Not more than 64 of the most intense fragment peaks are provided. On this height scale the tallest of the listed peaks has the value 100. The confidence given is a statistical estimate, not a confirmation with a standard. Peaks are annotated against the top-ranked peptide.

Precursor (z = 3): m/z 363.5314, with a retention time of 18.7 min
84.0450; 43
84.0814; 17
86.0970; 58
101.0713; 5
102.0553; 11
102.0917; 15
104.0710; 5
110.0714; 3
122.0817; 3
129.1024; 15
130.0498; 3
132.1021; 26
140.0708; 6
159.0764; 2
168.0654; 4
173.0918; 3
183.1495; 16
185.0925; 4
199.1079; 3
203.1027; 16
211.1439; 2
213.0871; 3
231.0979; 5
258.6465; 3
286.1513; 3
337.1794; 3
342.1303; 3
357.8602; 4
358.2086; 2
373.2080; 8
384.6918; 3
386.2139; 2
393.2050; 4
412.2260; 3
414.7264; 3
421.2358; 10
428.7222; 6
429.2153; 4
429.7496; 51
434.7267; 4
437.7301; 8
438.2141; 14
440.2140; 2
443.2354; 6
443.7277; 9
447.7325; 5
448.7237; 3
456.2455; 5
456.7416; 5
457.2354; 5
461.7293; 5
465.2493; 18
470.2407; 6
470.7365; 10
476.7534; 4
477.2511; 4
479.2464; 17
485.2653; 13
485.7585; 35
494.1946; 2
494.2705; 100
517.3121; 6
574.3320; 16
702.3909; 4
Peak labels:
132.1021  y1 +L
517.3121  y5
574.3320  y6 +G
702.3909  y7 +Q
429.7496  y8^2 +R
494.2705  y9^2 +E
231.0979  b2 +TE
393.2050  b7^2
443.7277  b8^2 +T
479.2464  b9^2 +A
421.2358  y8-NH3^2
485.2653  y9-H2O^2
485.7585  y9-NH3^2
213.0871  b2-H2O
384.6918  b7-NH3^2
434.7267  b8-H2O^2
470.2407  b9-H2O^2
470.7365  b9-NH3^2
203.1027  a2
357.8602  precursor-NH3^3
173.0918  internal TA
286.1513  internal ER
386.2139  internal GRTA
84.0450  imm. E-H2O
86.0970  imm. L/I
101.0713  imm. Q
102.0553  imm. E
Sequence: TERQGGRTAL
Confidence: 0.99
Precursor mass error: -1.0 ppm | Bond coverage: 8 of 9 | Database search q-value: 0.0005 | Source protein: Nuclear factor NF-kappa-B p100 subunit (NFKB2, Q00653) | Residues: 629-638 | Taxon: Homo sapiens | Measured neutral mass: 1087.572 Da

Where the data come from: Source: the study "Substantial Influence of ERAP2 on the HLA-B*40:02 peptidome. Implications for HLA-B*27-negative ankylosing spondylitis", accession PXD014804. The biological material was derived from Homo sapiens. Conditions of this sample: strain: HMy2.C1R transfected with HLA-B*40:02; material: B lymphoblastoid cells; extract: HLA class I-bound peptides (W6/32 immunoaffinity, acid elution). Undigested sample; no protease applied. Instrument: Q Exactive; fragmentation: HCD.